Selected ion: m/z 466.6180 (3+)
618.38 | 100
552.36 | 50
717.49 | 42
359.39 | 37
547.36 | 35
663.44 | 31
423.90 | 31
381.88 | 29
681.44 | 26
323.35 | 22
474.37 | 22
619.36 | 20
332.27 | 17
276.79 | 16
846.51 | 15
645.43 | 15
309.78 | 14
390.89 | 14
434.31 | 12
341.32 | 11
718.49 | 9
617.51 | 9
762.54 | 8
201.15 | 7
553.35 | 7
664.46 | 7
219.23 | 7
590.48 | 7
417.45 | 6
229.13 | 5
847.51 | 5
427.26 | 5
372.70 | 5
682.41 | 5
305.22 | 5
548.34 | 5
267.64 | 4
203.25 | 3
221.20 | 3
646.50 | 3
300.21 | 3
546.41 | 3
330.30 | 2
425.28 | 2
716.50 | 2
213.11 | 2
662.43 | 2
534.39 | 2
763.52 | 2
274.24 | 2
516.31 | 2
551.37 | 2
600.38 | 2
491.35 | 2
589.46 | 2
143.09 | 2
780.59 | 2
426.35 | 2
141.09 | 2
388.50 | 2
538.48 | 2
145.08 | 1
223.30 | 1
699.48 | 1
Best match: (itraq8)-ELAVETK(itraq8) (0.99)
Modified residues: an iTRAQ 8-plex tag on the N-terminus and an iTRAQ 8-plex tag on K7; Theoretical neutral mass: 1396.8387 Da; Cleavages seen: 5 of 6; Residues the ladder does not order: T6-K7
Annotation:
618.38 | 100 [b3]
552.36 | 50 [y2]
717.49 | 42 [b4]
359.39 | 37 [b4++]
547.36 | 35 [b2]
663.44 | 31 [y3-H2O]
423.90 | 31 [b5++]
381.88 | 29 [y4-H2O++]
681.44 | 26 [y3]
323.35 | 22 [unknown]
474.37 | 22 [unknown]
619.36 | 20 [b3 iso1]
332.27 | 17 [unknown]
276.79 | 16 [y2++]
846.51 | 15 [b5]
645.43 | 15 [unknown]
309.78 | 14 [b3++]
390.89 | 14 [y4++]
434.31 | 12 [b1]
341.32 | 11 [y3++]
718.49 | 9 [b4 iso1]
617.51 | 9 [unknown]
762.54 | 8 [unknown]
201.15 | 7 [unknown]
553.35 | 7 [y2 iso1]
664.46 | 7 [unknown]
219.23 | 7 [unknown]
590.48 | 7 [a3]
417.45 | 6 [unknown]
229.13 | 5 [unknown]
847.51 | 5 [b5 iso1]
427.26 | 5 [unknown]
372.70 | 5 [unknown]
682.41 | 5 [y3 iso1]
305.22 | 5 [unknown]
548.34 | 5 [b2 iso1]
267.64 | 4 [unknown]
203.25 | 3 [unknown]
221.20 | 3 [unknown]
646.50 | 3 [unknown]
300.21 | 3 [unknown]
546.41 | 3 [unknown]
330.30 | 2 [unknown]
425.28 | 2 [unknown]
716.50 | 2 [unknown]
213.11 | 2 [unknown]
662.43 | 2 [unknown]
534.39 | 2 [y2-H2O]
763.52 | 2 [unknown]
274.24 | 2 [unknown]
516.31 | 2 [unknown]
551.37 | 2 [unknown]
600.38 | 2 [unknown]
491.35 | 2 [unknown]
589.46 | 2 [unknown]
143.09 | 2 [unknown]
780.59 | 2 [unknown]
426.35 | 2 [unknown]
141.09 | 2 [unknown]
388.50 | 2 [unknown]
538.48 | 2 [unknown]
145.08 | 1 [unknown]
223.30 | 1 [unknown]
699.48 | 1 [unknown]

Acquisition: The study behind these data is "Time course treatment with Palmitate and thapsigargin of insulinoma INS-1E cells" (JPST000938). Biological source: Rattus rattus. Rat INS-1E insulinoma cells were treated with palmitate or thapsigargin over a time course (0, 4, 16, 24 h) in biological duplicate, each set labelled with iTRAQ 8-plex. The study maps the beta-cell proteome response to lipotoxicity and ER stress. The protease here was trypsin. Acquired on LTQ Orbitrap Velos with CID. Low-resolution MS/MS; allow 0.5 m/z on fragment masses.